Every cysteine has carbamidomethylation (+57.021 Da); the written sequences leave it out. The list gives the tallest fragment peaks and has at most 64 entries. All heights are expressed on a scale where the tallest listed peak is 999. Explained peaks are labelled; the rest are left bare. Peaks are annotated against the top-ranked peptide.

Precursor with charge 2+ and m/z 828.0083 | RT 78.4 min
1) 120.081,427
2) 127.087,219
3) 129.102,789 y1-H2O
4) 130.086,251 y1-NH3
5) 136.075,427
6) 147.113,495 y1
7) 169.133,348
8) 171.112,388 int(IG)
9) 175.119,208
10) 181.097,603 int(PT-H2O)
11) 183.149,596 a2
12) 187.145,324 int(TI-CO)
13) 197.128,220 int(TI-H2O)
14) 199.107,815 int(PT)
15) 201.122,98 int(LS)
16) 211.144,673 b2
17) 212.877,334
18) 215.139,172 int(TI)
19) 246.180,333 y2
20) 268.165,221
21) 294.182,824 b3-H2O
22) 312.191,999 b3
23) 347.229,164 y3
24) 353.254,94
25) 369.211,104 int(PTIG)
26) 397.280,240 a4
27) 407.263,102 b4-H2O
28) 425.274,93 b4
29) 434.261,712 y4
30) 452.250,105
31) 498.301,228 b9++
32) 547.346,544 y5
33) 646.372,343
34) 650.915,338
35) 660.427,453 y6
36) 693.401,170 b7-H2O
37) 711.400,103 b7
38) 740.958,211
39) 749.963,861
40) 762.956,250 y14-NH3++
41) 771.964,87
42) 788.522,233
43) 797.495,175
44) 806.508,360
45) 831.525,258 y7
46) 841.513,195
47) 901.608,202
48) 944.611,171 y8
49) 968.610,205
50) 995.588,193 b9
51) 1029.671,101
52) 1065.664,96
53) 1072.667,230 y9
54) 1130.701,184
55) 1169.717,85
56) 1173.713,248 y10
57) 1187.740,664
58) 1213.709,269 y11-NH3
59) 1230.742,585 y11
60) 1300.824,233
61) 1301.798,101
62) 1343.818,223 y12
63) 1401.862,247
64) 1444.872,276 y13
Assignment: IPTIGTQLK(carb)ILSTVK 90%
Mods: carbamylation on K9; Monoisotopic mass: 1654.0029 Da; Intensity explained: 64%; Cleavages seen: 13 of 14; Protein: Vinculin (DPMN_012852, A0A9D4N7T8); Location: 933-947; Species: Dreissena polymorpha; Precursor neutral mass: 1654.002 Da; Residues whose order the peaks leave open: I1-P2

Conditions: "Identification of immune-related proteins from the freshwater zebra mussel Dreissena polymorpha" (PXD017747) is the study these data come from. Material from Dreissena polymorpha was analysed. The study looks for immune proteins of the zebra mussel Dreissena polymorpha by exposing pooled hemolymph ex vivo for 4 h to the protozoan Cryptosporidium parvum or to RNA poly I:C (a virus mimic), against unexposed controls. Hemocytes and plasma were analysed separately by label-free shotgun proteomics, with five replicates per condition and compartment. The digesting enzyme was trypsin. Instrument: Q Exactive HF.